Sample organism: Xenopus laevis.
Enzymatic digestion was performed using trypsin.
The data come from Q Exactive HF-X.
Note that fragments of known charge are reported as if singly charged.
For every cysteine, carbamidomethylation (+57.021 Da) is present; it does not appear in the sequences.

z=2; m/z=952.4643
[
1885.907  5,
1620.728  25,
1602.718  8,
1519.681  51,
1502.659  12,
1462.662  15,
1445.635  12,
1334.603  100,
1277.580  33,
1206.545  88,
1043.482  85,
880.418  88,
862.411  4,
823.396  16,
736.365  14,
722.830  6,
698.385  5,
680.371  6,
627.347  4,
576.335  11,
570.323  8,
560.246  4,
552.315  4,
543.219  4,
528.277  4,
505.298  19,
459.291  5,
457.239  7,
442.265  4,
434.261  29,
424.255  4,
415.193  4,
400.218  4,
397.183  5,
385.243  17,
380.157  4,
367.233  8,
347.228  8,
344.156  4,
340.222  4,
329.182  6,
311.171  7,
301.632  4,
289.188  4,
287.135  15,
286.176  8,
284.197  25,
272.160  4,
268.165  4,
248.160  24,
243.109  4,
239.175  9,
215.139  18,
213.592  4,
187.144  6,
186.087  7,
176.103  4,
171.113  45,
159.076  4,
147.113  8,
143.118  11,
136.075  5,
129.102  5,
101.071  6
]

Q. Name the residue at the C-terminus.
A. Lysine, written K.

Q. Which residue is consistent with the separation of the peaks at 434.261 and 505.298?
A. Gap of 71.037 observed, consistent with residue mass 71.037 for alanine (A).

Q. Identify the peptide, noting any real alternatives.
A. VALTGQGAYYGSCAASVTK
Match confidence: high, 99%

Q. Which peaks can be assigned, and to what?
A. immonium Q = 101.071 | y1-H2O = 129.102 | immonium Y = 136.075 | a2 = 143.118 | y1 = 147.113 | internal-TG = 159.076 | b2 = 171.113 | internal-GQ = 186.087 | internal-LT-CO = 187.144 | internal-LT = 215.139 | internal-GQG = 243.109 | y2 = 248.160 | internal-ALT-H2O = 268.165 | internal-LTG = 272.160 | b3 = 284.197 | internal-ALT = 286.176 | internal-TGQ = 287.135 | internal-AASV = 329.182 | internal-TGQG = 344.156 | y3 = 347.228 | b4-H2O = 367.233 | b4 = 385.243 | internal-LTGQ = 400.218 | b5-H2O = 424.255 | y4 = 434.261 | b5 = 442.265 | y5 = 505.298 | b6-H2O = 552.315 | b6 = 570.323 | y6 = 576.335 | b7 = 627.347 | b8-H2O = 680.371 | b8 = 698.385 | y14-H2O++ = 722.830 | y7 = 736.365 | y8 = 823.396 | y9-H2O = 862.411 | y9 = 880.418 | y10 = 1043.482 | y11 = 1206.545 | y12 = 1277.580 | y13 = 1334.603 | y14-NH3 = 1445.635 | y14 = 1462.662 | y15-NH3 = 1502.659 | y15 = 1519.681 | y16-H2O = 1602.718 | y16 = 1620.728

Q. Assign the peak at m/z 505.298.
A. Ion: y5. m/z: 505.298. Corresponds to the last 5 residues (ASVTK), charge 1+.

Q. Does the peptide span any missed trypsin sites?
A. Zero missed sites.

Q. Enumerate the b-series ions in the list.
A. b2, b3, b4, b5, b6, b7 and b8.

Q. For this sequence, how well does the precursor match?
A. Since the calculated m/z is 952.4646, the error works out to -0.3 ppm.